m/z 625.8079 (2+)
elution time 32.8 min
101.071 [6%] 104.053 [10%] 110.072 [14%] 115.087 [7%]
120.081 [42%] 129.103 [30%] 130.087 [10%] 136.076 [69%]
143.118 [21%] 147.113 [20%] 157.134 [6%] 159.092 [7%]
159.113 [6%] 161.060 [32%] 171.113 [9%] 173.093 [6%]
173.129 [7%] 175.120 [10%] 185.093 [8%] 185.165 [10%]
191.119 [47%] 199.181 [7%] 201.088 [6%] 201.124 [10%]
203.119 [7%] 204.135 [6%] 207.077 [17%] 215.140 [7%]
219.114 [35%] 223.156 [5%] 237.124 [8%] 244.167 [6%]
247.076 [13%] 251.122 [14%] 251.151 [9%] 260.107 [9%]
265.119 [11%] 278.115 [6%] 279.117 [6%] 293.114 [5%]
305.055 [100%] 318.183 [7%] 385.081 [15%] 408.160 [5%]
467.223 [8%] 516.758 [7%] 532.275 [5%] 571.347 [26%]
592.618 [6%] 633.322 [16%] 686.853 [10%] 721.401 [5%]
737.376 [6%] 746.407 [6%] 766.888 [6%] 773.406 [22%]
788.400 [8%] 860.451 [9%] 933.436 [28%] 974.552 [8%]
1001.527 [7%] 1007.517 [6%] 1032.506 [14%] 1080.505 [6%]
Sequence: AFVC(+57.02)SDPDLVK
ID confidence: almost certain, 99%
PTMs: carbamidomethylation on C4
Molecular formula: C55H87N13O18S
Calculated mass: 1249.6013 Da
Precursor mass error: -0.0 ppm
Explained intensity: 33%
Precursor neutral mass: 1249.601 Da
Order taken from the database: A1-F2, S5-D6, P7-V10
Peaks accounted for: 120.081 is imm F | 129.103 is y_1-H2O | 130.087 is y_1-NH3 | 147.113 is y_1 | 191.119 is a_2 | 219.114 is b_2 | 318.183 is b_3 | 467.223 is y_8^2+ | 516.758 is y_9^2+ | 571.347 is y_5 | 773.406 is y_7 | 933.436 is y_8 | 1032.506 is y_9

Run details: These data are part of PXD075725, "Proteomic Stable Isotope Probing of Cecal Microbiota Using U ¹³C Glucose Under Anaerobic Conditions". Protease: trypsin. Measured on Orbitrap Fusion Lumos (HCD).